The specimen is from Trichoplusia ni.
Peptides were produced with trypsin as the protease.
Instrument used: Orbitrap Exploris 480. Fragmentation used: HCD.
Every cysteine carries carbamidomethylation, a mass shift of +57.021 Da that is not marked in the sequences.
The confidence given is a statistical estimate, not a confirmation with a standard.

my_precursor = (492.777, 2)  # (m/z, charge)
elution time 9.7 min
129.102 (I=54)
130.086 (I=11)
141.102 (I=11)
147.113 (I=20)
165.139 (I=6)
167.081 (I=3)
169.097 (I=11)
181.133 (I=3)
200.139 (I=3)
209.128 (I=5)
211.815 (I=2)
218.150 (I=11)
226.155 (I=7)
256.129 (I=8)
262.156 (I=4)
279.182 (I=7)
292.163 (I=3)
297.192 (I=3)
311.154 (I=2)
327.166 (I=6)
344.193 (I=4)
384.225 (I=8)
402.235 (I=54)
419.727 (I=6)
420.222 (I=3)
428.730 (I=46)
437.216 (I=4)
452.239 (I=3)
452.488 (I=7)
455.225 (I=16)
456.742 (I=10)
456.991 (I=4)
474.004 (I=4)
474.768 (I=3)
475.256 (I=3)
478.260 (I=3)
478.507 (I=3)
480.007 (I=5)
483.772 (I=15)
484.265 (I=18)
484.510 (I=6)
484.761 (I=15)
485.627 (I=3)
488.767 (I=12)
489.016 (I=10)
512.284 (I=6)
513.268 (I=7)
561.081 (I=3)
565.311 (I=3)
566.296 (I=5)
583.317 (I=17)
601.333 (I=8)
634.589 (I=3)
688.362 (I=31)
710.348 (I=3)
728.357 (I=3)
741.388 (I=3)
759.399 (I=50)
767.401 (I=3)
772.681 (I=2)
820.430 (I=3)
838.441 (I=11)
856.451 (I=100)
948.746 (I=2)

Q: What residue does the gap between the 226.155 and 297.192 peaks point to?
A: Subtraction gives 71.037, which matches the residue mass of alanine (A) (71.037).

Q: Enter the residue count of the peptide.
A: 10 residues long.

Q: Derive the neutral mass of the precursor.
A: Mass (neutral) 983.539 Da, computed as (m/z − 1.00728) × 2.

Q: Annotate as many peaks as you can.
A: 147.113 (y1 +K) | 218.150 (y2 +A) | 402.235 (y4 +PS) | 601.333 (y6 +AQ) | 688.362 (y7 +S) | 759.399 (y8 +A) | 856.451 (y9 +P) | 428.730 (y9++) | 226.155 (b2 +KP) | 297.192 (b3 +A) | 384.225 (b4 +S) | 583.317 (b6 +AQ) | 292.163 (b6++) | 767.401 (b8 +PS) | 838.441 (b9 +A) | 419.727 (b9++) | 129.102 (y1-H2O) | 130.086 (y1-NH3) | 200.139 (y2-H2O) | 512.284 (y5-H2O) | 513.268 (y5-NH3) | 741.388 (y8-H2O) | 209.128 (b2-NH3) | 279.182 (b3-H2O) | 565.311 (b6-H2O) | 566.296 (b6-NH3) | 820.430 (b9-H2O) | 483.772 (p-H2O++) | 484.265 (p-NH3++) | 141.102 (internal-PA-CO) | 169.097 (internal-PA) | 256.129 (internal-PAS) | 327.166 (internal-PASA) | 455.225 (internal-PASAQ)

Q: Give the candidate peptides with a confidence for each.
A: KPASAQPSAK
Certainty: almost certain, 99%

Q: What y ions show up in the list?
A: y1, y2, y4, y6, y7, y8 and y9.

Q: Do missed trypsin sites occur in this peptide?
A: There are none.

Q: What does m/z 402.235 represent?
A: The ion observed at m/z 402.235 is y4. It represents the last 4 residues (PSAK), charge 1+.